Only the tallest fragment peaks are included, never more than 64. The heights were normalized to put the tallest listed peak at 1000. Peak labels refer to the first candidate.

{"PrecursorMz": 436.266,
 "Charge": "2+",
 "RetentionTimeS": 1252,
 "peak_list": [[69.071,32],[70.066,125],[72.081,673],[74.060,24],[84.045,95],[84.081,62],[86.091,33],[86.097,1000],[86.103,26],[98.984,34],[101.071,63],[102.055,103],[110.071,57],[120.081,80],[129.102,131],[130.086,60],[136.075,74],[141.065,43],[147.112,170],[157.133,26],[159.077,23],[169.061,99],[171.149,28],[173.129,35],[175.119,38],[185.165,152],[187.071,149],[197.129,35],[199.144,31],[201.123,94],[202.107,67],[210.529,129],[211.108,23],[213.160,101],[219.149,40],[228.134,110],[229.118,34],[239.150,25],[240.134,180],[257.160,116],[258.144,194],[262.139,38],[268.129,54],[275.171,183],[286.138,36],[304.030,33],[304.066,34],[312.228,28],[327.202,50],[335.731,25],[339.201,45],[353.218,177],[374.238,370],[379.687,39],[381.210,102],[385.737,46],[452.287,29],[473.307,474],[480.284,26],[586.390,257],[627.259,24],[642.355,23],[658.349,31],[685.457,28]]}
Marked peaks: y1 +K = 147.11, y2 +Q = 275.17, y3 +V = 374.24, y4 +V = 473.31, y5 +I = 586.39, y6 +V = 685.46, b2 +EG = 187.07, b3 +V = 286.14, y1-H2O = 129.10, y1-NH3 = 130.09, y2-H2O = 257.16, b2-H2O = 169.06, b3-H2O = 268.13, b4-H2O = 381.21, b5-H2O = 480.28, a1 = 102.06, a2 = 159.08, a3 = 258.14, int VV-CO = 171.15, int VI-CO = 185.17, int VV = 199.14, int VI = 213.16, int VQ = 228.13, int VIV = 312.23, int VVQ = 327.20, imm. V = 72.08, imm. E-H2O = 84.05, imm. K-NH3 = 84.08, imm. L/I = 86.10, imm. Q = 101.07
Candidate peptides:
- EGVIVVQK (prob. 99%)
Calculated monoisotopic mass: 870.5175 Da
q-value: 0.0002
Protein: Ribosomal protein RPS10 (RPS10, A0A125YIP8)
Taxon: Toxoplasma gondii
Neutral mass: 870.517 Da

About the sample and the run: Sampled organism(s): Toxoplasma gondii. Enzyme used for proteolysis: trypsin. The spectra were recorded on Q Exactive HF.